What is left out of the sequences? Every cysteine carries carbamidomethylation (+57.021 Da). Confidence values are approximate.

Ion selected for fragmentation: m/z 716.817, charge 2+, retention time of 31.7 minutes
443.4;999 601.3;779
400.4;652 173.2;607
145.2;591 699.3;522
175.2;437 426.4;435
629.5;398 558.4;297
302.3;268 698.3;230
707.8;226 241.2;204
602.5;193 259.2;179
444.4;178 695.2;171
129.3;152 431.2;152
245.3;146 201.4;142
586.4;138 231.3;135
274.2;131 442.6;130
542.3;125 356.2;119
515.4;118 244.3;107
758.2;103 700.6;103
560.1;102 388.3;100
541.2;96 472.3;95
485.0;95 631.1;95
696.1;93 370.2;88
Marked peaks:
- 175.2: y1
- 443.4: y3
- 558.4: y4
- 629.5: y5
- 631.1: y10(2+)
- 173.2: b2
- 302.3: b3
- 431.2: b4
- 426.4: y3-NH3
- 542.3: b5-H2O
- 145.2: a2
- 274.2: a3
- 707.8: parent-H2O(2+)
- 444.4: y3 M+1
Likeliest peptide: TAEEEDEADPK[Carbamyl]R
P(correct): 0.85
Elemental formula: C56H89N17O27
Bond coverage: 7 of 11
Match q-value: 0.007
Protein: Parathymosin (Ptms, Q9D0J8)
Species: Mus musculus
Observed mass: 1431.619 Da

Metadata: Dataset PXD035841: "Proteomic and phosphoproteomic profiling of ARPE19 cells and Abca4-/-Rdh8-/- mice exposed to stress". Organisms in this study: Homo sapiens and Mus musculus. Conditions of this sample: genotype: Abca4-/-Rdh8-/- double knockout; material: retina. Digest: trypsin. Data were collected with HCD fragmentation on Orbitrap Fusion Lumos. Fragment tolerance: 0.5 m/z.